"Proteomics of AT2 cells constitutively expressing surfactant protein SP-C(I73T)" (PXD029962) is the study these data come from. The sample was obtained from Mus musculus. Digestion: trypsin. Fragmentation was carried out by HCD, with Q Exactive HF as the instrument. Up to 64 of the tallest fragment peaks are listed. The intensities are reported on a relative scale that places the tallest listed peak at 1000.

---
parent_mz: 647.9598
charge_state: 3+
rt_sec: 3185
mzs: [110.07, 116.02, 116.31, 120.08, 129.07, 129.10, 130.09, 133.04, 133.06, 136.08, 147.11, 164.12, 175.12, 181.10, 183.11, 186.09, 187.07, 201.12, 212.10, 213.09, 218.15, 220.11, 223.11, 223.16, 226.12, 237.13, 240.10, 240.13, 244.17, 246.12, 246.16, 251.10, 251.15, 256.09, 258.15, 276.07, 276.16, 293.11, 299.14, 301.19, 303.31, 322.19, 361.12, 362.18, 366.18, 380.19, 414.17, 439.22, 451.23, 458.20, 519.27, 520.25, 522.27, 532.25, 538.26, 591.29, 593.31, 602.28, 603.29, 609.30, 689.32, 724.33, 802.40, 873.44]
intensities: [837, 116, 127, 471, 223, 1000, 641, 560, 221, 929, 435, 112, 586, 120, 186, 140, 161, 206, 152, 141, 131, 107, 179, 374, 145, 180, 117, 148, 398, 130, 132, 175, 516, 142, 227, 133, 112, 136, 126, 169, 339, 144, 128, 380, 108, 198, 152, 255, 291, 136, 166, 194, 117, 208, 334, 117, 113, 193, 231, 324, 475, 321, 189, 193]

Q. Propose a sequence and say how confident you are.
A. HLEASADC[+57.0215]GQALSYYEK, near certain, 99%

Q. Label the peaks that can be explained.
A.
129.10,y1-18
136.08,imm(Y)
110.07,imm(H)
130.09,y1-17
133.04,imm(C(cam))
251.15,b2
689.32,y5
147.11,y1
362.18,b3-18
223.16,a2
538.26,b5
609.30,b6
724.33,b7
451.23,b4
439.22,y3
258.15,y2-18
201.12,internal-LS
380.19,b3
520.25,b5-18
873.44,y7
602.28,y4
802.40,y6
183.11,internal-LS-18
223.11,internal-SY-28
251.10,internal-SY
187.07,internal-AD
414.17,internal-SYY
226.12,b4^2
186.09,internal-GQ
293.11,internal-YE
276.07,internal-DC[+57.0215]
591.29,b6-18
276.16,y2

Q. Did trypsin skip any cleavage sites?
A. The peptide contains none.

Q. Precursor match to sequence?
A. The calculated value is m/z 647.9598, and the resulting error is +0.1 ppm.